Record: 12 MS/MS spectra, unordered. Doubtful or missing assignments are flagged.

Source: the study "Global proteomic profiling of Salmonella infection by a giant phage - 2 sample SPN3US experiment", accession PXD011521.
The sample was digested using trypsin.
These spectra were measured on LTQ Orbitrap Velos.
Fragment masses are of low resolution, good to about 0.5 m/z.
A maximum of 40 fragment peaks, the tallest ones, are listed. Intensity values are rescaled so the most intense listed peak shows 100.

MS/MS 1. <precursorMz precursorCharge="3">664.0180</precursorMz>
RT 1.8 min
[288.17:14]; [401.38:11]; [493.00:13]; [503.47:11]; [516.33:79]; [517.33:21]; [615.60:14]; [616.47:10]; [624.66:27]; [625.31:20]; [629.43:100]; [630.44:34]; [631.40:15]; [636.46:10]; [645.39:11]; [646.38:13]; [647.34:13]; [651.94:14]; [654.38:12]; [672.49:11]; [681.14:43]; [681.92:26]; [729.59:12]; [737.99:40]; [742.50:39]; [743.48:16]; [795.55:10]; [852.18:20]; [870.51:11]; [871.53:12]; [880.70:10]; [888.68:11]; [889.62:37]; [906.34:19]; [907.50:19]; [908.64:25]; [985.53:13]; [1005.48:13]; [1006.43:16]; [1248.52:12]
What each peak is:
- y2 +LR, 288.17
- y3 +I, 401.38
- y5 +LD, 629.43
- y6 +L, 742.50
- y7 +Q, 870.51
- y8 +N[Deamidated], 985.53
- y15++, 889.62
- b8, 906.34
- b9 +V, 1005.48
- b9++, 503.47
- b11 +N[Deamidated]Q, 1248.52
- b11++, 624.66
- b14++ +LLD, 795.55
- b15++ +I, 852.18
- b16++ +L, 908.64
- b12-H2O++, 672.49
- y4 or b5, 516.33
- y12++ or b13++, 737.99
- y5 13C, 630.44
- y6 13C, 743.48
Leading candidate: VLSESDFQVN[Deamidated]QLLDILR (50%); else VLSESDFQVNQ[Deamidated]LLDILR (45%)
These differ only in where the modification sits.

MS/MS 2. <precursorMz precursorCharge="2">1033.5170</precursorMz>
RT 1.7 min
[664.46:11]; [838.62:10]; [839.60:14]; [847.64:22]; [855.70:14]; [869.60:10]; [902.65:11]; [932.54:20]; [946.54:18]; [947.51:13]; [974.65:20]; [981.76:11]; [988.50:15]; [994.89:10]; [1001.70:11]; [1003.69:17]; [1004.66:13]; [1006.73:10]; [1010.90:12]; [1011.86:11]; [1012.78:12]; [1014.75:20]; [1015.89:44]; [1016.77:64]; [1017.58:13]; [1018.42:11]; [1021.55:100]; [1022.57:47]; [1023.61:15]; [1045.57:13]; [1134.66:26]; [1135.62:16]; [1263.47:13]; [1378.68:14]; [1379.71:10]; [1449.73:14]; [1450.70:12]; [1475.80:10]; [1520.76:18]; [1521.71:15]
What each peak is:
- y5, 664.46
- y8 +PLF, 1021.55
- y9 +L, 1134.66
- y11 +DQ[Deamidated], 1378.68
- y12 +A, 1449.73
- y13 +A, 1520.76
- y16++ +LAV, 902.65
- b9, 932.54
- b10 +L, 1045.57
- y8 13C, 1022.57
- y9 13C, 1135.62
- y11 13C, 1379.71
- y12 13C, 1450.70
- y13 13C, 1521.71
Leading candidate: YVLAVAADQ[Deamidated]LPLFDELC[Carbamidomethyl]K (90%)

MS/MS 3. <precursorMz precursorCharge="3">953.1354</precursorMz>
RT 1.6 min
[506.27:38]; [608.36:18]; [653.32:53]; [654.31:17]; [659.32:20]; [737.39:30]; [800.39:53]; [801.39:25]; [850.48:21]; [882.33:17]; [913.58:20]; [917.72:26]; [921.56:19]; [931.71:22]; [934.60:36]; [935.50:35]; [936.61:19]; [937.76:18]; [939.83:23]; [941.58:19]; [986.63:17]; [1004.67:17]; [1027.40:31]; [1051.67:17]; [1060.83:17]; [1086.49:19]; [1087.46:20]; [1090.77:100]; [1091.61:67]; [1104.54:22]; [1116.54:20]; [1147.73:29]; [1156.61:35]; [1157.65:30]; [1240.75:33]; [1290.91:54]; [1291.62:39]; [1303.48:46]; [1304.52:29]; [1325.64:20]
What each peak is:
- y5, 608.36
- y6 +E, 737.39
- y7 +I, 850.48
- y13++, 800.39
- y18++, 1090.77
- y19++ +I, 1147.73
- y21++ +GE, 1240.75
- y22++ +T, 1290.91
- b16++, 939.83
- b17++ +Q[Deamidated], 1004.67
- b18++ +I, 1060.83
- b6-H2O, 659.32
- b19-H2O++, 1116.54
Leading candidate: LYTGEIPLFSHYQIESQ[Deamidated]IESAFQR (50%); else LYTGEIPLFSHYQ[Deamidated]IESQIESAFQR (35%)
These differ only in where the modification sits.

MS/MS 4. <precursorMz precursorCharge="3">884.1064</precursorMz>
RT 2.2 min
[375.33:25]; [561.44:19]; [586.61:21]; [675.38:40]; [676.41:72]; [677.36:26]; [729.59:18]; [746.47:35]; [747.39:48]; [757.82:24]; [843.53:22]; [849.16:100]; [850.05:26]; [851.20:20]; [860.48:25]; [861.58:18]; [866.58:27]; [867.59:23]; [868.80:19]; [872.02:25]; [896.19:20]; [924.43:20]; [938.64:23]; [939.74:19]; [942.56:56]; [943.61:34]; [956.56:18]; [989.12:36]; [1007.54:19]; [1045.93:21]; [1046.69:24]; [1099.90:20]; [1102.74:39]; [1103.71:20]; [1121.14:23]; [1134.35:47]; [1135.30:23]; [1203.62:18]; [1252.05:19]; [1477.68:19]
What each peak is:
- y3 +EVK, 375.33
- y5 +GE, 561.44
- y6 +N, 675.38
- y7 +A, 746.47
- y21++, 1134.35
- b8, 843.53
- b9 +I, 956.56
- b19++, 1045.93
- b9-H2O, 938.64
Leading candidate: [Acetyl]-LDIATGETIEFAEVLM[Oxidation]IANGEEVK (35%)

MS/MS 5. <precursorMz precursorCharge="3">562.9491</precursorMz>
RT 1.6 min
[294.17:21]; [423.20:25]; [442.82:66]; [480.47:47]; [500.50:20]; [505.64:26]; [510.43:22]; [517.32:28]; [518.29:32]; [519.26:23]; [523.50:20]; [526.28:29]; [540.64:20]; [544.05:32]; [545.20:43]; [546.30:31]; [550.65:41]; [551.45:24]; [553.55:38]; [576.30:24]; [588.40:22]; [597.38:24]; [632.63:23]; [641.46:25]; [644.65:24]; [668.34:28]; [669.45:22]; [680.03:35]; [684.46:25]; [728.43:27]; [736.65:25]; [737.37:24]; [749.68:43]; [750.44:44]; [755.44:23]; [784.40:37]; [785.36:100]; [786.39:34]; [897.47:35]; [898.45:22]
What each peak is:
- y2 +FK, 294.17
- y3 +E, 423.20
- y5 +FA, 641.46
- y6 +S, 728.43
- y7 +G, 785.36
- y9++ +SF, 510.43
- b5, 526.28
- b7 +AA, 668.34
- b8 +S, 755.44
- b10++ +FG, 480.47
- b8-H2O, 737.37
- b9-H2O++, 442.82
- b12-H2O++, 588.40
- b6 or b12++, 597.38
- y7 13C, 786.39
Leading candidate: [Acetyl]-LADAIAASFGSFAEFK (75%)

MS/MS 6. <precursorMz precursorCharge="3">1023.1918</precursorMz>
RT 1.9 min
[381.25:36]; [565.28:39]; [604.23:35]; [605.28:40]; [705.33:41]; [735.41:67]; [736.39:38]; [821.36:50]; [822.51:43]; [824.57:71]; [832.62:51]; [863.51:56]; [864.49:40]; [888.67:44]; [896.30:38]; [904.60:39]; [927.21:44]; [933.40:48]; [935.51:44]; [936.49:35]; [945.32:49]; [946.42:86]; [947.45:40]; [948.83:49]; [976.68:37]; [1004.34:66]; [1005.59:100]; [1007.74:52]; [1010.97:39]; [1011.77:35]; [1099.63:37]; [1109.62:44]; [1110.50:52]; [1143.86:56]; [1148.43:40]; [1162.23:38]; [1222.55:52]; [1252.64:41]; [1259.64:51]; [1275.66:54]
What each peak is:
- y3 +SM[Oxidation]K, 381.25
- y5 +IA, 565.28
- y7 +GI, 735.41
- y8 +Q, 863.51
- y9 +I, 976.68
- y12 +VEA, 1275.66
- y16++, 824.57
- y17++ +K, 888.67
- y18++ +I, 945.32
- b17++, 946.42
- b18++ +E, 1010.97
- b23++, 1252.64
- y7 13C, 736.39
Leading candidate: MLLLDN[Deamidated]LSDYIKPGMSVEAIQGIIASM[Oxidation]K (60%); else MLLLDNLSDYIKPGMSVEAIQGIIASM[Oxidation]K with an M+1 precursor (5%)
A deamidated peptide is hard to tell from a heavier isotope of the unmodified one.

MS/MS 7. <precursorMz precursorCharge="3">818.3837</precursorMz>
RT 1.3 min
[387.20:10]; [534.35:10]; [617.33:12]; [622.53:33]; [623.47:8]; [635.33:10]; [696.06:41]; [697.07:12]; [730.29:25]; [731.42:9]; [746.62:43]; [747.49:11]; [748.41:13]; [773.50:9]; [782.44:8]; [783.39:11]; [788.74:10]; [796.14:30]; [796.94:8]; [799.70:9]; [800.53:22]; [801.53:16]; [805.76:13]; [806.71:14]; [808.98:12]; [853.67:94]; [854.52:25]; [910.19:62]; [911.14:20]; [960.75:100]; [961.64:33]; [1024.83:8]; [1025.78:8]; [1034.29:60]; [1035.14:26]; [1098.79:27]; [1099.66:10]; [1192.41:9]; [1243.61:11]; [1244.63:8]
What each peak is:
- y10, 1243.61
- y10++, 622.53
- y11++ +F, 696.06
- y12++ +T, 746.62
- y13++ +V, 796.14
- y14++ +D, 853.67
- y15++ +I, 910.19
- y16++ +T, 960.75
- y17++ +F, 1034.29
- y18++ +E, 1098.79
- b4, 387.20
- b5 +F, 534.35
- b6 +T, 635.33
- b7 +I, 748.41
- b14++, 783.39
- b6-H2O, 617.33
- b7-H2O, 730.29
- b7-H2O 13C, 731.42
- y10 13C, 1244.63
Leading candidate: AGEEFTIDVTFPEEYHAE[Methyl]NLK (15%); else AGEEFTIDVTFPE[Methyl]EYHAENLK (10%); else AGEEFTIDVTFPEE[Methyl]YHAENLK (10%)
These differ only in where the modification sits.

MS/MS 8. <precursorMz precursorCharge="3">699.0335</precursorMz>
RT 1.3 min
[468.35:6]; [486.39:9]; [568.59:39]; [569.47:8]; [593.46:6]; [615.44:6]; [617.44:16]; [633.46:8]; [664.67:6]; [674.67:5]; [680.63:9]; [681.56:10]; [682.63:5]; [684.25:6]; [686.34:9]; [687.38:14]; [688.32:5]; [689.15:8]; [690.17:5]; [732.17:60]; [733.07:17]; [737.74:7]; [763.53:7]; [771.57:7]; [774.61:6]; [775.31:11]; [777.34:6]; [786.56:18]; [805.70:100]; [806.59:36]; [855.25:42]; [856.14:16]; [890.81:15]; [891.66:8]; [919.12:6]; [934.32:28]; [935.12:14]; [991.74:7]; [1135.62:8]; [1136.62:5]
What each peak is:
- y15++, 732.17
- y16++ +F, 805.70
- y17++ +V, 855.25
- y18++ +A, 890.81
- y19++ +S, 934.32
- y20++ +N[Deamidated], 991.74
- b5, 486.39
- b6 +F, 633.46
- b5-H2O, 468.35
- b6-H2O, 615.44
Leading candidate: LN[Deamidated]SAVFPSAQGGPLMHVIAGK (50%); else LNSAVFPSAQ[Deamidated]GGPLMHVIAGK (25%)
These differ only in where the modification sits.

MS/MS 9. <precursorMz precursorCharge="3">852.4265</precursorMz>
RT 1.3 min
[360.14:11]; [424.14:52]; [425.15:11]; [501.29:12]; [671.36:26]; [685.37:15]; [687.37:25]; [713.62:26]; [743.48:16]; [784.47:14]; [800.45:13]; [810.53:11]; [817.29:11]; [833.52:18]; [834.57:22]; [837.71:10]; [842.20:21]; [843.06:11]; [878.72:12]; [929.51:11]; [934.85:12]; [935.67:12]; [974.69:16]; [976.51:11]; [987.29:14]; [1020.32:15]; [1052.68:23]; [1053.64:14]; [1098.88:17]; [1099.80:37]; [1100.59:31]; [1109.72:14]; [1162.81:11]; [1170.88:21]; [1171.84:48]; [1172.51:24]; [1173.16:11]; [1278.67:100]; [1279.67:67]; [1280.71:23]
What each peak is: -
Leading candidate: no reliable match

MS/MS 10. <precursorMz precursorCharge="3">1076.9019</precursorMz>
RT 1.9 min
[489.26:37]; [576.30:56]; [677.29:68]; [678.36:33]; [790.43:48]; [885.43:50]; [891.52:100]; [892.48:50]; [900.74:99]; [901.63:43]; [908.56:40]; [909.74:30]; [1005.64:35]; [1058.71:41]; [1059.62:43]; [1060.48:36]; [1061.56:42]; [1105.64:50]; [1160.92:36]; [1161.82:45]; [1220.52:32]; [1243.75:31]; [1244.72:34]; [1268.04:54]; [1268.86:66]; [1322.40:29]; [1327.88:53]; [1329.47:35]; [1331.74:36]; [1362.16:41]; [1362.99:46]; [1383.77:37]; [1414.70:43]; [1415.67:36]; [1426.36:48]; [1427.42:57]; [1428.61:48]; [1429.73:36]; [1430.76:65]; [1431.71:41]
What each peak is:
- y4, 489.26
- y5 +S, 576.30
- y6 +T, 677.29
- y7 +L, 790.43
- y8 +T, 891.52
- y10 +TL, 1105.64
- y24++, 1244.72
- b25++, 1220.52
- b12-H2O, 1061.56
- b29-H2O++, 1426.36
- y6 13C, 678.36
- y8 13C, 892.48
Leading candidate: LEVAGITGPVAAYSVPAN[Deamidated]IGELTLTLTSEVNK (85%)

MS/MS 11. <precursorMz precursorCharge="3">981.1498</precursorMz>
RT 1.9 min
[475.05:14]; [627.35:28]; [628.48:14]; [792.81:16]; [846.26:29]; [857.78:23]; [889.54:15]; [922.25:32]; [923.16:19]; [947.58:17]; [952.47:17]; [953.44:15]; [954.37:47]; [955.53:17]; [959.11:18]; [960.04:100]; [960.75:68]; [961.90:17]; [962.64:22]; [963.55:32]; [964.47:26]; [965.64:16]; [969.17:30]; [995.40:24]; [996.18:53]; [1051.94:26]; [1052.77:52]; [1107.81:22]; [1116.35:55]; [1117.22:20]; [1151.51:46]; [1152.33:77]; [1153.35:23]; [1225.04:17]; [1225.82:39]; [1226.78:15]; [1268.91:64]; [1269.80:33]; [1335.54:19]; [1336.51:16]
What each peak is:
- y14++, 792.81
- y15++ +E, 857.78
- y16++ +E, 922.25
- y17++ +F, 995.40
- y18++ +L, 1051.94
- y19++ +Q, 1116.35
- y20++ +A, 1151.51
- y21++ +F, 1225.04
- y22++ +S, 1268.91
- y22+++, 846.26
- b8, 952.47
- b4-H2O, 475.05
Leading candidate: [Formyl]-M[Oxidation]TESFAQLFEESLKEIETRPGSIVR (20%); else M[Oxidation]T[Formyl]ESFAQLFEESLKEIETRPGSIVR (15%)
These differ only in where the modification sits.

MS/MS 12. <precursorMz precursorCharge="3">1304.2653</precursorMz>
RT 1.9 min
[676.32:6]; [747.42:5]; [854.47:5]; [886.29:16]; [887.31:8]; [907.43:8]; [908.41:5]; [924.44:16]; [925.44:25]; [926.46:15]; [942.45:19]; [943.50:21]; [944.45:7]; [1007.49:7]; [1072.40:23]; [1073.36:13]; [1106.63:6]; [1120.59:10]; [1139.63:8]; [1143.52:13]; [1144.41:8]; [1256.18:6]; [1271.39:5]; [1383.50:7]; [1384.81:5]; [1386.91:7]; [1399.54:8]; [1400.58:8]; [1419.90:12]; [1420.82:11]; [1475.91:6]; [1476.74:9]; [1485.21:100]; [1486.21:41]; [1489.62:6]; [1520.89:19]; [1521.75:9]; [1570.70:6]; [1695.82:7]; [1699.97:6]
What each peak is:
- y8, 886.29
- y10 +GE, 1072.40
- y11 +A, 1143.52
- y12 +Q, 1271.39
- y13 +Q, 1399.54
- y19++, 1106.63
- y22++ +DAL, 1256.18
- y24++ +N[Deamidated]F, 1386.91
- y26++ +PV, 1485.21
- y27++ +A, 1520.89
- b9, 942.45
- b13, 1400.58
- b16 +DAL, 1699.97
- b24++, 1384.81
- b8-NH3, 854.47
- b9-NH3, 925.44
- b11-H2O, 1120.59
- b9-H2O or b17++, 924.44
- y8 13C, 887.31
- b9-NH3 13C, 926.46
- y10 13C, 1073.36
- y11 13C, 1144.41
Leading candidate: GTFPQLNLAPVN[Deamidated]FDALFM[Oxidation]NYLQQQAGEGTEEHQDA (25%); else GTFPQLNLAPVNFDALFM[Oxidation]NYLQQ[Deamidated]QAGEGTEEHQDA (15%); else GTFPQLNLAPVNFDALFM[Oxidation]N[Deamidated]YLQQQAGEGTEEHQDA (15%); else GTFPQLNLAPVNFDALFM[Oxidation]NYLQ[Deamidated]QQAGEGTEEHQDA (10%)
These differ only in where the modification sits.